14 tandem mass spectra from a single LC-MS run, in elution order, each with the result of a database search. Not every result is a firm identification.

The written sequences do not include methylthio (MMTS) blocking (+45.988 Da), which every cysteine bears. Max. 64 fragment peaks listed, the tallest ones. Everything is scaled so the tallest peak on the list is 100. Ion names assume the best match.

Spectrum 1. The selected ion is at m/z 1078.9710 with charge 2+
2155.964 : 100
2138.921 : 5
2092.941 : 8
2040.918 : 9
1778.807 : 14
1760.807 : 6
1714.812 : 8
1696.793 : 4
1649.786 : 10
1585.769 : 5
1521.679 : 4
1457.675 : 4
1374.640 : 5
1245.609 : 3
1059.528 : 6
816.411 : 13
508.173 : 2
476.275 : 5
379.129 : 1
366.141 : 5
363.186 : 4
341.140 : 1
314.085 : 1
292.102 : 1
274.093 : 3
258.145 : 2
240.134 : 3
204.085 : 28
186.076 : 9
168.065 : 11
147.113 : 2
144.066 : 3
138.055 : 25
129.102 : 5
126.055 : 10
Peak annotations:
y(1) +K 147.113
y(3) +SE 363.186
y(4) +L 476.275
y(7) +PQD 816.411
y(9) +DK 1059.528
y(11) +AD 1245.609
y(12) +E 1374.640
y(13) +M(ox) 1521.679
y(14) +K 1649.786
y(15) +E 1778.807
y(17) +CI 2040.918
y(1)-H2O 129.102
y(2)-H2O 258.145
y(13)-CH4SO 1457.675
y(14)-CH4SO 1585.769
y(15)-CH4SO 1714.812
y(15)-H2O 1760.807
Leading candidate: GGCIEKM(ox)EADDKPQDLSEK at M+2
Confidence: very high
Source protein: Serum albumin 2-like (alb2, A0AAD8GJV6)
Neutral mass: 2155.927 Da (M+2 peak)
Order taken from the database: C3-I4, A9-D10, D11-K12, P13-D15, S17-E18

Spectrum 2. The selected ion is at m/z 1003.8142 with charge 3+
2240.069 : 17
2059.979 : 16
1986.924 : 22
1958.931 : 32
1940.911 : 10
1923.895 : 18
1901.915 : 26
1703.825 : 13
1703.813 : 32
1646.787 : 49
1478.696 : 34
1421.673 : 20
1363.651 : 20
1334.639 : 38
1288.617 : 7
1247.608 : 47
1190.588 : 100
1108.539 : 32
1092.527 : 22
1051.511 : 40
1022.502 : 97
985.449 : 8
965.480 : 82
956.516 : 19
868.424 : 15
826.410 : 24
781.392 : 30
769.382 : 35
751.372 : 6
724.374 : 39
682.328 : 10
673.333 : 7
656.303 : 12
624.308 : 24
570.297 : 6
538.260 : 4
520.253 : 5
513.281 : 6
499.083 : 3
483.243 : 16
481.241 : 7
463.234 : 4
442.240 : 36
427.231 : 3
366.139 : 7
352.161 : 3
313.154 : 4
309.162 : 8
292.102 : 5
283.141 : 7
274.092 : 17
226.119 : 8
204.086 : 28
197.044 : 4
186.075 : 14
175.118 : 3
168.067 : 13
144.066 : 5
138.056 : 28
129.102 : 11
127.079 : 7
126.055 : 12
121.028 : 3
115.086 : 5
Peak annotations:
y(1) +R 175.118
y(4) +P(ox)GP 442.240
y(5) +A 513.281
y(6) +G 570.297
y(8) +PG 724.374
y(9) +G 781.392
y(10) +S 868.424
y(11) +P 965.480
y(11) 2+ 483.243
y(12) +G 1022.502
y(14) +PA 1190.588
y(15) +G 1247.608
y(15) 2+ 624.308
y(16) +S 1334.639
y(17) +S 1421.673
y(18) +G 1478.696
y(20) +PA 1646.787
y(21) +G 1703.813
y(23) +PT 1901.915
y(24) +G 1958.931
y(26) 2+ +PQ 1092.527
b(8) 656.303
b(9) +I 769.382
b(10) +G 826.410
b(12) +PQ 1051.511
b(13) +G 1108.539
b(16) +PTG 1363.651
b(16) 2+ 682.328
y(13)-H2O 2+ 538.260
y(24)-H2O 1940.911
b(9)-H2O 751.372
b(15)-H2O 1288.617
b(16)-H2O 2+ 673.333
int. PQ 226.119
int. GPQ 283.141
int. PGGSK 427.231
int. PQGPT 481.241
Leading candidate: GPGGSKGDIGPQGPTGPAGSSGPAGPSGPGGAP(ox)GPR
Confidence: low
Runners-up: GPGGSKGDIGPQGPTGPAGSSGPAGPSGPGGSPGPR - very low
More than one peptide fits the precursor and some of the fragments.
Neutral mass: 3008.421 Da

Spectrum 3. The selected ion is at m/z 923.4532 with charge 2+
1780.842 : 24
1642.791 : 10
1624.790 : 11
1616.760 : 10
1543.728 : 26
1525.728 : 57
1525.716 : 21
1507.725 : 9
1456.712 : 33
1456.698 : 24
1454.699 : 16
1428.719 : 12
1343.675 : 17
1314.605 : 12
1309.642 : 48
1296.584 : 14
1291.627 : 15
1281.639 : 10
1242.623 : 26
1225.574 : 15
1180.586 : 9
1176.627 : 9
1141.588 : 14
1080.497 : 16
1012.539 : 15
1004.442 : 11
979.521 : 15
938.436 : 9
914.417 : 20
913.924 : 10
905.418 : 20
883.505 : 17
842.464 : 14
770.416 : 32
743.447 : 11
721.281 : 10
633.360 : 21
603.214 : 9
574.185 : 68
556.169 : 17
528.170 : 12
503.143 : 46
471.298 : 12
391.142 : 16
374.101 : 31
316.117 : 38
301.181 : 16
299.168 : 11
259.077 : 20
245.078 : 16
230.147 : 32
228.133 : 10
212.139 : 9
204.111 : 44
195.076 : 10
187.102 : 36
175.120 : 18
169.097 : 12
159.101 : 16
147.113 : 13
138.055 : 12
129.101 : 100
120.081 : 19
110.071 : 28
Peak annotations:
y(1) +K 147.113
y(6) 633.360
y(7) +H 770.416
y(8) +I 883.505
y(9) +E 1012.539
y(10) +Q(deam) 1141.588
y(11) +T 1242.623
y(12) +T 1343.675
y(1)-H2O 129.101
y(13)-NH3 1454.699
prec-H2O 2+ 914.417
immonium H 110.071
Leading candidate: QMDQTTQ(deam)EIHSTLQGK
Confidence: moderate
Neutral mass: 1844.892 Da

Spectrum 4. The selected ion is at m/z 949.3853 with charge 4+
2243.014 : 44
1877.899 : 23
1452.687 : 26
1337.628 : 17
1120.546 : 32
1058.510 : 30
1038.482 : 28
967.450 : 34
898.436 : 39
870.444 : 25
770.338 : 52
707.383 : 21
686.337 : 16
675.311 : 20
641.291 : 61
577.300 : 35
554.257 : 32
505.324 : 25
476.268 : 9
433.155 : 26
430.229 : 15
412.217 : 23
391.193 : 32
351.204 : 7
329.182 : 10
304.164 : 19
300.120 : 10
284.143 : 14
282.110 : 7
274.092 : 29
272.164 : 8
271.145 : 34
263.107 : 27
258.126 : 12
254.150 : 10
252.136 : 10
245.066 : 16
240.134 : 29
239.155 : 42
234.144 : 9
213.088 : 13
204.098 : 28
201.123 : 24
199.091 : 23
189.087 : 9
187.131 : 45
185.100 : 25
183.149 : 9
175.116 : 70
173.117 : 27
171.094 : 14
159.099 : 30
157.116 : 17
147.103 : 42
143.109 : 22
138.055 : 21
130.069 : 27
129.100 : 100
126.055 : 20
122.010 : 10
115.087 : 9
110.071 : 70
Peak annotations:
y(1) +R 175.116
y(2) +E 304.164
y(3) +S 391.193
y(4) +Y 554.257
y(5) +S 641.291
y(6) +E 770.338
y(7) +K 898.436
b(3) +LTN 329.182
b(4) +T 430.229
b(4)-H2O 412.217
int. SETD 433.155
immonium H 110.071
Leading candidate: LTNTIDETCSETDPATINEHIDHCCKESYSER at M+2
Confidence: low
Runners-up: LTNTIDETCSETDPATIN(deam)EHIDHCCKESYSER at M+1 - very low
Deamidation and a 13C precursor both add about 1 Da.
Neutral mass: 3793.512 Da (M+2 peak)

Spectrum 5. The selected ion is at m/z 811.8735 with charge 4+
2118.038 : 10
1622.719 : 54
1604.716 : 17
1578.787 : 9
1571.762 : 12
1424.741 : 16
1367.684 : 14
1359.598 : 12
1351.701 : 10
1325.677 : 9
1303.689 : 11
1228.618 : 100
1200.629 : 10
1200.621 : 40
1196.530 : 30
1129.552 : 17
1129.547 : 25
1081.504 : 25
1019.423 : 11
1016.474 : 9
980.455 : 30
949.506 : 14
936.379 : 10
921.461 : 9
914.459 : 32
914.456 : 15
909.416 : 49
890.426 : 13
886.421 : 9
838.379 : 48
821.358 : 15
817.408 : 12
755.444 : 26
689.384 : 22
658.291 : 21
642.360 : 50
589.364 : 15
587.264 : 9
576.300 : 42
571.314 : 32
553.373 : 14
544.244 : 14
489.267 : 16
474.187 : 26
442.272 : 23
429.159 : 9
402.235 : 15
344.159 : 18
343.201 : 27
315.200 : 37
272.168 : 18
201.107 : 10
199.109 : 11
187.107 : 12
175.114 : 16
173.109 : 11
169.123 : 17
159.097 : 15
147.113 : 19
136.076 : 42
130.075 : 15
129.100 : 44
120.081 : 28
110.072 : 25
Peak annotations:
y(1) +K 147.113
y(3) +PA 315.200
y(4) +S 402.235
y(5) +S 489.267
y(6) +S 576.300
y(7) +L 689.384
y(8) +C 838.379
y(9) +A 909.416
y(10) +A 980.455
y(8)-NH3 821.358
prec 2+ 1622.719
int. PVM(ox)AE 544.244
int. PVM(ox)AEN 658.291
immonium Y 136.076
Leading candidate: GYVYTAGKCGLVPVM(ox)AENYDAAACLSSSPAK
Confidence: moderate
Runners-up: GYVYTAGKCGLVP(ox)VMAENYDAAACLSSSPAK - very low
The doubt is over which residue is modified.
Neutral mass: 3243.465 Da

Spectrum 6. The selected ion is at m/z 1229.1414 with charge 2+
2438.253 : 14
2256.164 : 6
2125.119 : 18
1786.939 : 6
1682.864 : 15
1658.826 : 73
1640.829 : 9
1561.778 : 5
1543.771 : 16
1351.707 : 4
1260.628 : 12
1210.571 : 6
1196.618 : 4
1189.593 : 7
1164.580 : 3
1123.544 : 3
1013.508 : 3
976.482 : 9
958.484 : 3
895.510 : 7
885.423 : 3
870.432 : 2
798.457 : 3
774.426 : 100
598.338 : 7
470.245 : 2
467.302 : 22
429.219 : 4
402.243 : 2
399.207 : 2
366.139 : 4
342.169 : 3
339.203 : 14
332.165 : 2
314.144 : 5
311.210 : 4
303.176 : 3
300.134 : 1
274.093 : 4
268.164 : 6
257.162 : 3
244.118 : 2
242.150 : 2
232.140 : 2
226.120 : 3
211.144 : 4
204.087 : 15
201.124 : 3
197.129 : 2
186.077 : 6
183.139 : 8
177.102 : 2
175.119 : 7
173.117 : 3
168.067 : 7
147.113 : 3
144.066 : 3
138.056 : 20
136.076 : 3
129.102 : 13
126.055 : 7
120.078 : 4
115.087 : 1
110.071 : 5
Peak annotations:
y(1) +R 175.119
y(2) +G 232.140
y(3) +A 303.176
y(4) +V 402.243
y(7) +PQF 774.426
y(9) +SD 976.482
y(11) +NV 1189.593
y(12) +A 1260.628
y(14) +W(ox)V 1561.778
y(15) +P 1658.826
y(16) +K 1786.939
y(20) 2125.119
y(21) +M 2256.164
b(2) +VT 201.124
b(3) +M 332.165
b(4) +P 429.219
b(8) 798.457
b(9) +P 895.510
b(16) 1682.864
y(9)-H2O 958.484
y(14)-H2O 1543.771
y(15)-H2O 1640.829
int. PI 211.144
int. PQ 226.120
int. IGA 242.150
int. GAK 257.162
int. PIG 268.164
int. PW(ox) 300.134
int. PIGA 339.203
int. MPIG 399.207
int. PIGAK 467.302
immonium F 120.078
Leading candidate: VTMPIGAKPW(ox)VANVSDPQFVAGR at M+1
Confidence: high
Neutral mass: 2456.268 Da (M+1 peak)
Order taken from the database: V1-T2, I5-A7, W10-V11, N13-V14, S15-D16, P17-F19

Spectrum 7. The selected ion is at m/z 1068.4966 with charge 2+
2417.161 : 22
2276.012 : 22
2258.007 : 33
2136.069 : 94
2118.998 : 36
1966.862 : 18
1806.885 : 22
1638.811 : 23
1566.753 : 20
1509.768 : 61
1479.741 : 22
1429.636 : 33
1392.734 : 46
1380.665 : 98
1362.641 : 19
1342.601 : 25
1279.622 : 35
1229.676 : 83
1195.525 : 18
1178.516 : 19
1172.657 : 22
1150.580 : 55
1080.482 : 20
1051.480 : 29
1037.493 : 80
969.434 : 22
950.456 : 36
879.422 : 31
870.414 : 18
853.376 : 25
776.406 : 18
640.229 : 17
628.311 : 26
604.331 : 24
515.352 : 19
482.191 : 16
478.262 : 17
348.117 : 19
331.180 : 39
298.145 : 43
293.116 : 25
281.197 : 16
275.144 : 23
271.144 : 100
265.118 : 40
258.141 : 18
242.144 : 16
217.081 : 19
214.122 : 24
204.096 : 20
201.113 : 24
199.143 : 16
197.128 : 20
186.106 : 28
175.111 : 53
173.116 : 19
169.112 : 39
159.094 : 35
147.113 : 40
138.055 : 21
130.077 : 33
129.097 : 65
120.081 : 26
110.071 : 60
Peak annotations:
y(7) 853.376
y(10) +QVD 1195.525
y(11) +F 1342.601
y(12) +S 1429.636
y(10)-NH3 1178.516
b(10)-NH3 1051.480
b(11)-NH3 1150.580
immonium H 110.071
immonium F 120.081
Leading candidate: GILNNGHSFQVDFVDSDDR at M+1
Confidence: low
Runners-up: GILNN(deam)GHSFQVDFVDSDDR - very low
Deamidation and a 13C precursor both add about 1 Da.
Neutral mass: 2134.979 Da (M+1 peak)

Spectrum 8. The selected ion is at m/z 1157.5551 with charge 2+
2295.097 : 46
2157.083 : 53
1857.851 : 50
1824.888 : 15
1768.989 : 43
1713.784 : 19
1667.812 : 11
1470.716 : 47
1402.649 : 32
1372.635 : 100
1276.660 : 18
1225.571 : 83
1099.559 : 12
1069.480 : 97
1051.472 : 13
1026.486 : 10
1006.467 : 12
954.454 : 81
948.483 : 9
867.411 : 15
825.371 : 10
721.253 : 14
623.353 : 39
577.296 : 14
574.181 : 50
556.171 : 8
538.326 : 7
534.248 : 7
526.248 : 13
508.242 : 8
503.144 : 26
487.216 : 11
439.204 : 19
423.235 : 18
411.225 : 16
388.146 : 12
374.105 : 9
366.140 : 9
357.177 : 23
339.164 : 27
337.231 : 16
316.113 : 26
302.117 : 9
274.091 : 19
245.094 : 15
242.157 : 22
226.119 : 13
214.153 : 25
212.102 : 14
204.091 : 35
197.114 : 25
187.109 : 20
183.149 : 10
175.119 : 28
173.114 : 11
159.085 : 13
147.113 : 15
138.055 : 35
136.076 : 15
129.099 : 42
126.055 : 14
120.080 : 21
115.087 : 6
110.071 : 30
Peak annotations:
y(1) +R 175.119
y(3) +FT 423.235
y(5) +SI 623.353
y(8) +SED 954.454
y(9) +N(deam) 1069.480
y(11) +GV 1225.571
y(12) +F 1372.635
y(17) 1857.851
b(3) +QID 357.177
y(9)-H2O 1051.472
b(3)-H2O 339.164
b(5)-NH3 526.248
b(8)-NH3 825.371
a(2) 214.153
int. VS 187.109
immonium F 120.080
Leading candidate: QIDVSNGQVFGVN(deam)SEDSIFTR at M+1
Confidence: high
Neutral mass: 2313.096 Da (M+1 peak)
Order taken from the database: Q1-D3, S5-V9, G11-V12, S14-D16, S17-I18, F19-T20

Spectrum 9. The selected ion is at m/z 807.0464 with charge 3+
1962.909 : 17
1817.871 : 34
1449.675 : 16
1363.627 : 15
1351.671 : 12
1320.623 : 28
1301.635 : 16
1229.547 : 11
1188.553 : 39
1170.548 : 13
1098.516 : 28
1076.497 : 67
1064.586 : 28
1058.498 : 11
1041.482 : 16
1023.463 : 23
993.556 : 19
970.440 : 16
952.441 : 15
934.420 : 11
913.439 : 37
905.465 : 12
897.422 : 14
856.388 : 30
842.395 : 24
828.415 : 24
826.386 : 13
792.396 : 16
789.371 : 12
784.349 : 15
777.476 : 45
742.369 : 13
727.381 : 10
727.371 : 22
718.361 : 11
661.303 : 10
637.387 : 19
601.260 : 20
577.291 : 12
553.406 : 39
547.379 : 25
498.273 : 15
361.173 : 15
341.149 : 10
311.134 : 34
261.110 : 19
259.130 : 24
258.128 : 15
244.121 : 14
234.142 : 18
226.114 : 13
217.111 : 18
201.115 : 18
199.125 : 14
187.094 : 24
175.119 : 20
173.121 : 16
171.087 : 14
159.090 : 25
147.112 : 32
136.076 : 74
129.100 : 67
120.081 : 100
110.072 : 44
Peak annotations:
y(1) +K 147.112
y(2) +S 234.142
y(6) 727.371
y(7) +D 842.395
y(8) +A 913.439
y(9) +Y 1076.497
y(11) +ML 1320.623
y(12) +E 1449.675
y(16) 1817.871
b(5) 601.260
b(8) +PSA 856.388
b(10) +LE 1098.516
b(11) +M 1229.547
y(1)-H2O 129.100
y(9)-H2O 1058.498
b(9)-CH4SO 905.465
b(9)-NH3 952.441
immonium H 110.072
immonium Y 136.076
Leading candidate: M(ox)PQDLPSALEMLYADHNEISK at M+1
Confidence: high
Runners-up: MP(ox)QDLPSALEMLYADHNEISK at M+1 - very low
The doubt is over which residue is modified.
Source protein: Lumican (EOD39_10952, A0A444TWM7)
Neutral mass: 2418.117 Da (M+1 peak)
Order taken from the database: M1-L5, P6-A8, H16-I19

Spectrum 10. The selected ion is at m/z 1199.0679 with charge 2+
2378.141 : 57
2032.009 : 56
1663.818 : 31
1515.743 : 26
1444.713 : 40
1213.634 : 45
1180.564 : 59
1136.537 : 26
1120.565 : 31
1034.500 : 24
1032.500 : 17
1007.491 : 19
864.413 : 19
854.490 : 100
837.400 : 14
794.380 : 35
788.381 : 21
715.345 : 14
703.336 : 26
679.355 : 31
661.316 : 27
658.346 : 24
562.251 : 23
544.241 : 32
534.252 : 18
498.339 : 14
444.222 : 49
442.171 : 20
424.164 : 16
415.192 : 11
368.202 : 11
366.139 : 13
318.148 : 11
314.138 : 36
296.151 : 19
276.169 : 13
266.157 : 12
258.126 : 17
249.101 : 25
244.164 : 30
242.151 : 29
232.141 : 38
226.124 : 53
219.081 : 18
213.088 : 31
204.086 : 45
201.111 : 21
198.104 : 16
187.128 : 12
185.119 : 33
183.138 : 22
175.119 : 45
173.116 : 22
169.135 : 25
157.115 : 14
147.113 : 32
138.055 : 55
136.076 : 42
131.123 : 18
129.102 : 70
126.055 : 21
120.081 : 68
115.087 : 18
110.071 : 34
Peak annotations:
y(1) +R 175.119
y(2) +G 232.141
y(4) +PD 444.222
y(6) +TL 658.346
y(8) +PV 854.490
y(11) +PFD 1213.634
y(14) +SGS 1444.713
y(15) +A 1515.743
b(3)-CH4SO 314.138
immonium F 120.081
Leading candidate: M(ox)TEGQGIFASGSPFDPVTLPDGR at M+2
Confidence: high
Neutral mass: 2396.121 Da (M+2 peak)
Order taken from the database: M1-F8, S10-S12, P13-D15, P16-V17, T18-L19, P20-D21

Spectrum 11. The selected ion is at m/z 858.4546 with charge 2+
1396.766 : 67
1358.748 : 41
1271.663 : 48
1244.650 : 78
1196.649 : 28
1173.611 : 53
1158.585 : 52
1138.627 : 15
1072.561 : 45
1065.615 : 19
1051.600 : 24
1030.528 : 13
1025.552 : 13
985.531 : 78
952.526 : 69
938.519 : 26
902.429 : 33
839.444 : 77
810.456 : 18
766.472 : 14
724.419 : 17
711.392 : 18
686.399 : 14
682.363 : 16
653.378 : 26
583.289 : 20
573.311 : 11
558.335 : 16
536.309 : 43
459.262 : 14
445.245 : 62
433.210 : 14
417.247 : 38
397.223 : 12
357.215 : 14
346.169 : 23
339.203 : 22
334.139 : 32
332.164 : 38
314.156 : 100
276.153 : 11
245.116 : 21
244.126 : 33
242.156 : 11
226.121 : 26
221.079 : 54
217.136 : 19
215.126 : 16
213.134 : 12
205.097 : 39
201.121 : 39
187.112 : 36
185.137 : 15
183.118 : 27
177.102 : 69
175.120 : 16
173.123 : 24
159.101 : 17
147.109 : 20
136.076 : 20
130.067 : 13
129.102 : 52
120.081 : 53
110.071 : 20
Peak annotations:
y(2) +SD 221.079
y(8) 902.429
y(9) +K 1030.528
y(11) +GA 1158.585
y(12) +I 1271.663
b(2) +VT 201.121
b(3) +M 332.164
b(4) +I 445.245
b(5) +I 558.335
b(7) +GA 686.399
b(13) 1396.766
b(3)-H2O 314.156
int. PWL 397.223
int. TMII 459.262
int. PWLAD 583.289
int. PWLADV 682.363
Leading candidate: VTMIIGAKPWLADVSD
Confidence: very high
Neutral mass: 1714.895 Da
Order taken from the database: V1-T2, G6-A7, P9-D13, S15-D16

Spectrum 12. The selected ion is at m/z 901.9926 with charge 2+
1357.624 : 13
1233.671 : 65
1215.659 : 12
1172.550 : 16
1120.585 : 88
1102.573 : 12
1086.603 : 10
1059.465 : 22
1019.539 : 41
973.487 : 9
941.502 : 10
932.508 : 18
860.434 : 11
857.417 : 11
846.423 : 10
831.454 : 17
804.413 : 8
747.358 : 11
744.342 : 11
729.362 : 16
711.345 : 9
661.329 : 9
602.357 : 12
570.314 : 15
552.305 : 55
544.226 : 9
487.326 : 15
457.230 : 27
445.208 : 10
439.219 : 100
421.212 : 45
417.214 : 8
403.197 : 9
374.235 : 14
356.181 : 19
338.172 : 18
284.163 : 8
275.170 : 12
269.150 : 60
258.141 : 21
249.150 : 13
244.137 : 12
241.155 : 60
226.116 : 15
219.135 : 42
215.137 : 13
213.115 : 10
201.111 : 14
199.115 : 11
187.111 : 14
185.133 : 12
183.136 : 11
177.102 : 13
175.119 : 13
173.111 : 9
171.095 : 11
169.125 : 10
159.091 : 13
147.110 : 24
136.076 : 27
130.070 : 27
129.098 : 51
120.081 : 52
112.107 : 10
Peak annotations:
y(1) +K 147.110
y(2) +Q 275.170
y(3) +V 374.235
y(4) +L 487.326
y(5) +D 602.357
y(7) +TQ 831.454
y(8) +T 932.508
y(9) +S 1019.539
y(10) +T 1120.585
y(11) +L 1233.671
b(2) +(+26)-EL 269.150
b(3) +S 356.181
b(4) +T 457.230
b(5) +L 570.314
y(2)-NH3 258.141
y(10)-H2O 1102.573
y(11)-H2O 1215.659
b(3)-H2O 338.172
b(4)-H2O 439.219
b(5)-H2O 552.305
a(2) 241.155
Leading candidate: (+26)-ELSTLLTSTTQDLVQK
Confidence: high
Source protein: Type-4 ice-structuring protein LS-12 (EOD39_21253, A0A444UT93)
Neutral mass: 1801.971 Da
Order taken from the database: E1-L2, T10-Q11

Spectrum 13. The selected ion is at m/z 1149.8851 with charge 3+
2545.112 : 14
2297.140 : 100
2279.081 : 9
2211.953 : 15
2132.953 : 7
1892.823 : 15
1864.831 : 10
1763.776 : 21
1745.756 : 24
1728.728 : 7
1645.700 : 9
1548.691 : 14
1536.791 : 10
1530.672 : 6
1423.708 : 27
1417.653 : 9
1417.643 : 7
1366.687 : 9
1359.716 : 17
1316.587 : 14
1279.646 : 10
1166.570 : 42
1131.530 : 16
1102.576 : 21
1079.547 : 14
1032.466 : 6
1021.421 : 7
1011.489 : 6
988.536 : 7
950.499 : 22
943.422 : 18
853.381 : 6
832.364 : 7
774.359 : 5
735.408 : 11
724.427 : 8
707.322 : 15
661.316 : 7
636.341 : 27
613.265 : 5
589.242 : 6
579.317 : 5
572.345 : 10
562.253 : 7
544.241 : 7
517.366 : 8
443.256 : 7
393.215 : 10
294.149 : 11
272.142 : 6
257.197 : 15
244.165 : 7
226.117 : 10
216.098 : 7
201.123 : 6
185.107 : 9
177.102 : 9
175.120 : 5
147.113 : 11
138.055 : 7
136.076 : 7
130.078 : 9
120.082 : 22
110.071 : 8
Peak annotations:
y(1) +K 147.113
y(2) +M(ox) 294.149
y(3) +V 393.215
y(5) +SV 579.317
y(6) +G 636.341
y(7) +V 735.408
y(10) +GSA 950.499
y(11) +E 1079.547
y(12) +S 1166.570
y(13) +I 1279.646
y(14) +S 1366.687
y(15) +G 1423.708
y(16) +L 1536.791
b(2) +VT 201.123
b(8) 943.422
b(11) +PEF 1316.587
b(12) +T 1417.643
b(13) +M 1548.691
b(15) +NT 1763.776
y(6)-CH4SO 572.345
y(12)-CH4SO 1102.576
y(15)-CH4SO 1359.716
b(13)-H2O 1530.672
b(14)-NH3 1645.700
b(15)-H2O 1745.756
b(16)-H2O 1892.823
b(18)-NH3 2+ 1032.466
int. NT 216.098
immonium F 120.082
Leading candidate: VTDQNDNRPEFTMNTFLGSISEGSAVGSVVM(ox)K at M+1
Confidence: very high
Source protein: Cadherin-1 (AOXY_G18235, A0AAD8D3U3)
Neutral mass: 3446.633 Da (M+1 peak)
Order taken from the database: V1-T2, D3-R8, P9-F11, N14-T15, G23-A25, S28-V29

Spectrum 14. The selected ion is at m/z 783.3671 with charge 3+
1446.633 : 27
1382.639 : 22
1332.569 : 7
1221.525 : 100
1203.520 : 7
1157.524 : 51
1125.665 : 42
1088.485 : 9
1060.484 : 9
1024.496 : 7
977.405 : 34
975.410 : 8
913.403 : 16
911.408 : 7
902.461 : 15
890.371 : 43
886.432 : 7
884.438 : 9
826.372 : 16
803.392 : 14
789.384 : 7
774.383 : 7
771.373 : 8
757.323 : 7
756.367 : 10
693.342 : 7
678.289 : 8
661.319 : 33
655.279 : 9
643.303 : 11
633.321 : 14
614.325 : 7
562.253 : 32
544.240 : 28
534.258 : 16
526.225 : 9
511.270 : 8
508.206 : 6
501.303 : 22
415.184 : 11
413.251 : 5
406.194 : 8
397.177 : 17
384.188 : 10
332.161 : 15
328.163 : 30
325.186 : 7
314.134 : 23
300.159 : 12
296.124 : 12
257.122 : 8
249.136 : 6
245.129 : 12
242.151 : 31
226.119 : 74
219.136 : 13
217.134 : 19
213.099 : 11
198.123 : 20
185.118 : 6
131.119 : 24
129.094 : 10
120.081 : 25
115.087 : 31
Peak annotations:
y(3) +HLD 384.188
y(5) +M(ox)F 678.289
y(7) +PD 890.371
y(8) +S 977.405
y(10) +PF 1221.525
y(12) +PQ 1446.633
b(2) +IQ 242.151
b(7) 803.392
b(8) +V 902.461
y(7)-CH4SO 826.372
y(8)-CH4SO 913.403
y(10)-CH4SO 1157.524
y(10)-H2O 1203.520
y(12)-CH4SO 1382.639
int. PDT-H2O 296.124
int. PDT 314.134
int. VPQ 325.186
int. PFS 332.161
int. PDTT 415.184
int. PFSPD 544.240
int. PDTTF 562.253
int. PDTTFV 661.319
immonium F 120.081
Leading candidate: IQPDTTFVPQPFSPDM(ox)FHLD
Confidence: high
Neutral mass: 2347.079 Da
Order taken from the database: I1-Q2, P3-F7, P9-Q10, P11-F12, P14-D15, M16-F17, H18-D20

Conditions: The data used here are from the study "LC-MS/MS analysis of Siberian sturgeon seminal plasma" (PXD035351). Organism: Acipenser baerii. Sample conditions: material: seminal plasma; treatment: LH-RH injection. The proteins underwent trypsin digestion. Instrument: Orbitrap Exploris 480.